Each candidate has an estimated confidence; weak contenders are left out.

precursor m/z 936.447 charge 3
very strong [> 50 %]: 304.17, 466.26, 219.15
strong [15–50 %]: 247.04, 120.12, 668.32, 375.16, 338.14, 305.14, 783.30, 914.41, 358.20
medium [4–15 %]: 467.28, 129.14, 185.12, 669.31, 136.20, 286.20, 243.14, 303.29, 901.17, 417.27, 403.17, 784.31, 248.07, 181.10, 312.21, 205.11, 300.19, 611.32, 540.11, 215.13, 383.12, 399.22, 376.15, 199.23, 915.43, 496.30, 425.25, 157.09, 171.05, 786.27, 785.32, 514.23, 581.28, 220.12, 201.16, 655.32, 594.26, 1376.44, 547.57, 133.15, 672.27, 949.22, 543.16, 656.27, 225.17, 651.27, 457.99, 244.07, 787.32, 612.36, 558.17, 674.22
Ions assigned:
120.12 immonium F
129.14 y1-18
136.20 immonium Y
219.15 a2
247.04 b2
286.20 y2-17 or b3-18
303.29 y2
304.17 b3
403.17 b4
466.26 y3
467.28 y3 isotope
581.28 y4
668.32 y5
669.31 y5 isotope
783.30 y6
784.31 y6 isotope
901.17 y15^2+
914.41 y7
915.43 y7 isotope
Sequence: VFGVLEDC[Carbamidomethyl]SPTLLADIYMDSDYRK (confidence 0.90)
Chemical formula: C124H191N29O41S2
Share of listed intensity explained: 57%
Backbone bonds with an ion: 10 of 23
Neutral mass: 2806.319 Da
Stretches of unproven order: V1-F2, L5-S9, P10-Y17, R23-K24

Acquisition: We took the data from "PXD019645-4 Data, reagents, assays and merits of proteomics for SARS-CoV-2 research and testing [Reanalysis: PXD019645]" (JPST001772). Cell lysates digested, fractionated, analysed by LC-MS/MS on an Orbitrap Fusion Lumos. The digestion used trypsin. The data come from Orbitrap Fusion Lumos. Fragments were measured at unit resolution, so match them within 0.5 m/z.